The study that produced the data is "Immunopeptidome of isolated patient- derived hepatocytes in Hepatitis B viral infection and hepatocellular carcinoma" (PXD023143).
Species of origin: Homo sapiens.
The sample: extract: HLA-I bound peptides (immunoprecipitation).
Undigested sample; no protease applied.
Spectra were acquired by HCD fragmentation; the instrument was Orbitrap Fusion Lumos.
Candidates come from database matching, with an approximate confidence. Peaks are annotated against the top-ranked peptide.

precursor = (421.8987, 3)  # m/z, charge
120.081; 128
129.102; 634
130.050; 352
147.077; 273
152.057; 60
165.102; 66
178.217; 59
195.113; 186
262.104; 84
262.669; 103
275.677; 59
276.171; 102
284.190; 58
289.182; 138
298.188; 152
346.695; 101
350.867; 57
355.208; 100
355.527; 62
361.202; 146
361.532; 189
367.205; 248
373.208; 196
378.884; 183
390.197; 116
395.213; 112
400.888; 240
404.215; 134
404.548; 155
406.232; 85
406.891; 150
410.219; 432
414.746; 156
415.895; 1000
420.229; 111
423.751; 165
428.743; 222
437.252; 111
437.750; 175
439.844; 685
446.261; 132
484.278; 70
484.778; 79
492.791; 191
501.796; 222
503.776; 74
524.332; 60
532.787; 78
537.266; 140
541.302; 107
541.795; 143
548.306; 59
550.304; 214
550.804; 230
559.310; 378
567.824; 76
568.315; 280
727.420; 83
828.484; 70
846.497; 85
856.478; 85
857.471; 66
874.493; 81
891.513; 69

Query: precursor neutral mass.
That works out to 1262.674 Da: (m/z − 1.00728) × 3.

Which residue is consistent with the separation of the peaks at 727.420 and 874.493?
Peak-to-peak difference 147.073; matches phenylalanine (F), residue mass 147.068.

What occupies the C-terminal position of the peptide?
Glutamine (Q)

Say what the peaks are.
- y1+, 147.08
- y2+, 262.10
- y3+, 390.20
- y4+, 537.27
- y8++, 503.78
- y9++, 567.82
- y9+++, 378.88
- b6+, 727.42
- b7+, 874.49
- b7++, 437.75
- b8++, 501.80
- b9++, 559.31
- y1-NH3+, 130.05
- b4-H2O+, 524.33
- b4-H2O++, 262.67
- b5-H2O++, 298.19
- b6-H2O++, 355.21
- b7-H2O+, 856.48
- b7-NH3+, 857.47
- b7-H2O++, 428.74
- b8-H2O++, 492.79
- b9-H2O++, 550.30
- a7+, 846.50
- precursor-H2O+++, 415.90
- int FK, 276.17
- imm F, 120.08
- b9-H2O++ isotope, 550.80

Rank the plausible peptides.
{"EKRKANFKDQ": "99%"}